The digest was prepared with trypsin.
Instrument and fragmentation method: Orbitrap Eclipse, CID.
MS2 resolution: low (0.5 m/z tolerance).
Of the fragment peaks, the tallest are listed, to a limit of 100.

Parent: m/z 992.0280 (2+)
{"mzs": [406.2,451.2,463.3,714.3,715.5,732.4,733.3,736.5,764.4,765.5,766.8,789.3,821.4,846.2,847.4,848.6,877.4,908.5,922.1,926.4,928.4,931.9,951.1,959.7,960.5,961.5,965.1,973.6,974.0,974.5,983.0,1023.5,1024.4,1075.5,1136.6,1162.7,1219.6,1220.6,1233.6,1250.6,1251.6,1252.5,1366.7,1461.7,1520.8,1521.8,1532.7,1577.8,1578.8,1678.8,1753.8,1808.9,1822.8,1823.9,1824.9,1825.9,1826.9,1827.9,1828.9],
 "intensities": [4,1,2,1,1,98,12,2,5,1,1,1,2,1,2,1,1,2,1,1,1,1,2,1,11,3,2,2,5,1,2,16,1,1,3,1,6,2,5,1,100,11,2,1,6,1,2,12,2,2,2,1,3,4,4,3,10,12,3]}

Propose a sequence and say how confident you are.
{"[+304.2071]-TGPGFGSDIDPLAYLR": "99%"}

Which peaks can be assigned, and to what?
{"732.4": "y6", "847.4": "y7", "960.5": "y8", "1219.6": "y11", "1366.7": "y12", "1520.8": "y14", "1577.8": "y15", "406.2": "b1", "463.3": "b2", "764.4": "b5", "1023.5": "b8", "1136.6": "b9", "1251.6": "b10", "1233.6": "b10-H2O", "733.3": "y6 13C", "765.5": "b5 13C", "848.6": "y7 13C", "961.5": "y8 13C", "1024.4": "b8 13C", "1220.6": "y11 13C", "1252.5": "b10 13C", "1521.8": "y14 13C", "1578.8": "y15 13C"}

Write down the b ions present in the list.
b1, b2, b5, b8, b9 and b10.

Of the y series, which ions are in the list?
y6, y7, y8, y11, y12, y14 and y15.

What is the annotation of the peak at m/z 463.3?
You are looking at b2 at m/z 463.3, which corresponds to the first 2 residues (TG), charge 1+.